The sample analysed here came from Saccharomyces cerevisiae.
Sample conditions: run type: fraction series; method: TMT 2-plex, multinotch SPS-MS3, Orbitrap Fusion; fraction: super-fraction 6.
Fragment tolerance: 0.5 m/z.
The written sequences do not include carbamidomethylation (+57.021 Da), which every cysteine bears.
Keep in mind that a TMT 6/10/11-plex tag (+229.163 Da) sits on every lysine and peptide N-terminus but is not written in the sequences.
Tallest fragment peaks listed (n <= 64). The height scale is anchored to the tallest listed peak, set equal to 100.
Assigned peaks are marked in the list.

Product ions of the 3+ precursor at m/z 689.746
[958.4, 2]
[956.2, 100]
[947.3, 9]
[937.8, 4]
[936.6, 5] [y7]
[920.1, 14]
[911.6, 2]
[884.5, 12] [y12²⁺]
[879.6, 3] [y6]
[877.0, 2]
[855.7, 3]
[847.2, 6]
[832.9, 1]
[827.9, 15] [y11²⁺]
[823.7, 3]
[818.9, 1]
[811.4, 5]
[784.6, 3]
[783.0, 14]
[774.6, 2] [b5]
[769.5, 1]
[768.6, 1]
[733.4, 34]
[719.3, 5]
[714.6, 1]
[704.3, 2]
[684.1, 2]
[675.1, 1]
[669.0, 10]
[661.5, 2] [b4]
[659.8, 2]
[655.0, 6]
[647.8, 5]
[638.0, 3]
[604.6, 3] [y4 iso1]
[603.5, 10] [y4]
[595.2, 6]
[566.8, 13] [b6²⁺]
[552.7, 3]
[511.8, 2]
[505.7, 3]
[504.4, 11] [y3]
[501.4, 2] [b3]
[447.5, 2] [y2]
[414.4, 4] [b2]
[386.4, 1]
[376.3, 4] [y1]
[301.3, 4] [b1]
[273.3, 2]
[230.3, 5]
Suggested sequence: AISCLKGFEVGAK
Match confidence: 99%
PTMs: only the fixed ones; Formula: C85[13C]12H162N19[15N]3O24S; From protein: Glycerol-3-phosphate dehydrogenase [NAD(+)] 1 (GPD1, Q00055); Neutral mass: 2066.216 Da; Residues whose order the peaks leave open: F8-E9